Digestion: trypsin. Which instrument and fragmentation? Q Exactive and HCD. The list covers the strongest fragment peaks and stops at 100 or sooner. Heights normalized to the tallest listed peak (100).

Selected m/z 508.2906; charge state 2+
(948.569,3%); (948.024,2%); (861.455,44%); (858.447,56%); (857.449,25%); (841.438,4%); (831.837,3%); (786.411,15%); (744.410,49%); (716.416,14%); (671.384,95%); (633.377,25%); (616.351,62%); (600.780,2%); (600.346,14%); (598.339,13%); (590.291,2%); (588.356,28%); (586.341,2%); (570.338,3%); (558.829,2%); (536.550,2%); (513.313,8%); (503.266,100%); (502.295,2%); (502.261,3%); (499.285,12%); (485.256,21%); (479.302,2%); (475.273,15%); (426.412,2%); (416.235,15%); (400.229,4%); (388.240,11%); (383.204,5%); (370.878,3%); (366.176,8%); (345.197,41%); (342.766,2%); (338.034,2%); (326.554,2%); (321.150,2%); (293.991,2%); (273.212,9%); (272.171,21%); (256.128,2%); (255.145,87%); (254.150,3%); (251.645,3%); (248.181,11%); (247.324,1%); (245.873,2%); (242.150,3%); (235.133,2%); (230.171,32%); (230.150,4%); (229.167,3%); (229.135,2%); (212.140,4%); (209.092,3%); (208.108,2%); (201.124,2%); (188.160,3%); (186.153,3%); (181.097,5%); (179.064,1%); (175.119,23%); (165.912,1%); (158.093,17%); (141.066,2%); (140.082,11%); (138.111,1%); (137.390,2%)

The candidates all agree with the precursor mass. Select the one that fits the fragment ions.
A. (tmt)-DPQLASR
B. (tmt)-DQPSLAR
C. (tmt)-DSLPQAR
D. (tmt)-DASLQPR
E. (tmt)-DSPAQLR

D, sequence (tmt)-DASLQPR. Count of matched b and y ions: 3 for A, 4 for B, 3 for C, 11 for D and 3 for E.

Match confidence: firm, 99%
Ions assigned: 158.093 = y1-NH3, 175.119 = y1, 201.124 = int. SL, 230.171 = tag ion, 242.150 = int. LQ, 255.145 = y2-NH3, 272.171 = y2, 345.197 = b1, 383.204 = y3-NH3, 388.240 = a2, 400.229 = y3, 416.235 = b2, 475.273 = a3, 485.256 = b3-H2O, 499.285 = precursor-H2O++, 503.266 = b3, 513.313 = y4, 588.356 = a4, 598.339 = b4-H2O, 600.346 = y5, 616.351 = b4, 671.384 = y6, 716.416 = a5, 744.410 = b5